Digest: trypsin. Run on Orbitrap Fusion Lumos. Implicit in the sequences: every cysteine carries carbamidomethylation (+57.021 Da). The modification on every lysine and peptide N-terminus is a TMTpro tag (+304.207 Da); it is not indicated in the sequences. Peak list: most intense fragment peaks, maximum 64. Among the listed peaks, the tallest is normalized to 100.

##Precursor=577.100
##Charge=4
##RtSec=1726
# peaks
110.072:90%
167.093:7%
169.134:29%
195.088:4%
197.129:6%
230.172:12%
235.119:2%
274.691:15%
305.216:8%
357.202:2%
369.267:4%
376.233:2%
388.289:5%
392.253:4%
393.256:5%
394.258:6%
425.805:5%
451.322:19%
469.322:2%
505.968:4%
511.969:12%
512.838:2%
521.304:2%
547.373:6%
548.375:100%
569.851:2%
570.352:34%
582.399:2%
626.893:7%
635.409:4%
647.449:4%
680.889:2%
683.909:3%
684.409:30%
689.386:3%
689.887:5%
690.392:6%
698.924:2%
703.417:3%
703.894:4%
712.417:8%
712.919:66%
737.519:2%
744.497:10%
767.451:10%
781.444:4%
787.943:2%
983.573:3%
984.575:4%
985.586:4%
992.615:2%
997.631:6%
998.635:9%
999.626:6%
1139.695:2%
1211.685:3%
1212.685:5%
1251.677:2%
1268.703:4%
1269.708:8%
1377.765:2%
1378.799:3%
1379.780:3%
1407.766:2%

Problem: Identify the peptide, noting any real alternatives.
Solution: KISSDLDGHPVPK, 0.99

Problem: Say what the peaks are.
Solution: 110.072 (imm(H)); 167.093 (internal-GH-CO); 169.134 (internal-PV-CO); 195.088 (internal-GH); 197.129 (internal-PV); 235.119 (internal-HP); 274.691 (y2^2); 305.216 (tag ion); 369.267 (b1^2); 425.805 (b2^2); 451.322 (y1); 469.322 (b3^2); 512.838 (b4^2); 521.304 (b9^3); 548.375 (y2); 570.352 (b5^2); 626.893 (b6^2); 647.449 (y3); 684.409 (b7^2); 712.919 (b8^2); 737.519 (b1); 744.497 (y4); 781.444 (b9^2); 1139.695 (b5)

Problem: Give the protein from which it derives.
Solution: Transketolase (Tkt, P40142), residues 102 to 114.